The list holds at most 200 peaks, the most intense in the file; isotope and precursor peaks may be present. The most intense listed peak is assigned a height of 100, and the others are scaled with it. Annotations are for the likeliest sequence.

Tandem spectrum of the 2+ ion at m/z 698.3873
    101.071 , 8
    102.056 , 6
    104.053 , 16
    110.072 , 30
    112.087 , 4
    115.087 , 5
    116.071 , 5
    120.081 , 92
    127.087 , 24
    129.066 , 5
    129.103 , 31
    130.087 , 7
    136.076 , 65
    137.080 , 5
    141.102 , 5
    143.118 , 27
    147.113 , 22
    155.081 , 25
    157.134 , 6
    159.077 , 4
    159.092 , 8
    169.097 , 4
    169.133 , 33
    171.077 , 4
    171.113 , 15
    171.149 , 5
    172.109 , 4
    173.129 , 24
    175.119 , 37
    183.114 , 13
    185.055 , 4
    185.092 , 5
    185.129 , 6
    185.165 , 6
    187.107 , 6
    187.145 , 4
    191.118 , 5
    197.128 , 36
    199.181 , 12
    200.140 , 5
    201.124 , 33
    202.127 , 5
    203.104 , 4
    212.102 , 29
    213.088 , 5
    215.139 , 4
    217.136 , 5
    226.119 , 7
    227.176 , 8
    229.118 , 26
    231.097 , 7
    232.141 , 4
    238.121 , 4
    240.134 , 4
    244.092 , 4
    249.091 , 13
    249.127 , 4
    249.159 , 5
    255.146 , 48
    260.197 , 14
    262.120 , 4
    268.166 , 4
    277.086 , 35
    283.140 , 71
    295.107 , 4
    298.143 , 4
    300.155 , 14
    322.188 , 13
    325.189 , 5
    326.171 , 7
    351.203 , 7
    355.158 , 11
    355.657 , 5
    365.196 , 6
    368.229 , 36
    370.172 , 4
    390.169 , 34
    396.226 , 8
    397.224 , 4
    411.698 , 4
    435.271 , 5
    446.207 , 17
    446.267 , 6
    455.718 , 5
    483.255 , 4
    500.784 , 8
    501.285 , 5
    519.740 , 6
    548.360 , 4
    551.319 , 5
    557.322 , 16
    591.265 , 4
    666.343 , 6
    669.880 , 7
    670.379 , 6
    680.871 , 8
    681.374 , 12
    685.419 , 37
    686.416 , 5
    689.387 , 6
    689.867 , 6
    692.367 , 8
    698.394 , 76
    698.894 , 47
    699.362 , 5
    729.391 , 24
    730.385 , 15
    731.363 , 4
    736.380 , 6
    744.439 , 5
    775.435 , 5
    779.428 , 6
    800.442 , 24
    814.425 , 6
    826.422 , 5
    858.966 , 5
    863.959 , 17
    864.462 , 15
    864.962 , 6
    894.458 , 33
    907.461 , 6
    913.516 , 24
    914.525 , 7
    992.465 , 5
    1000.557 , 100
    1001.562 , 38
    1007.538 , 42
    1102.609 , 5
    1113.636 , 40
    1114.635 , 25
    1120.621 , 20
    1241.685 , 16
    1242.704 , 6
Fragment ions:
y1: 175.12
y2: 322.19
y3: 435.27
y4: 548.36
y5: 685.42
y6: 800.44
y7: 913.52
y8: 1000.56
y8^2: 500.78
y9: 1113.64
y9^2: 557.32
y11: 1241.69
y12^2: 669.88
b2: 155.08
b3: 212.10
b4: 283.14
b5: 396.23
b6: 483.26
a2: 127.09
a4: 255.15
a5: 368.23
prec-18^2: 689.39
prec-17^2: 689.87
prec^2: 698.39
internal-PGA: 226.12
imm. H: 110.07
imm. R-17: 112.09
imm. F: 120.08
y8^2 13C: 501.29
y12^2 13C: 670.38
y5 13C: 686.42
prec^2 13C: 698.89
y7 13C: 914.53
y8 13C: 1001.56
y9 13C: 1114.64
Likeliest peptide: GPGAISLDHLLFR
Estimated confidence: 99%
Modified residues: none; Elemental formula: C64H102N18O17; Precursor mass error: -5.0 ppm; Intensity explained: 47%; Order taken from the database: none

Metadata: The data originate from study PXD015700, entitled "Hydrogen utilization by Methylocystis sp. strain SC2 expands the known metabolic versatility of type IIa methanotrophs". Taxonomy: Methylocystis hydrogenophila. Conditions of this sample: strain: SC2; material: cells. Proteolytic enzyme: trypsin. Note that the instrument was Q Exactive.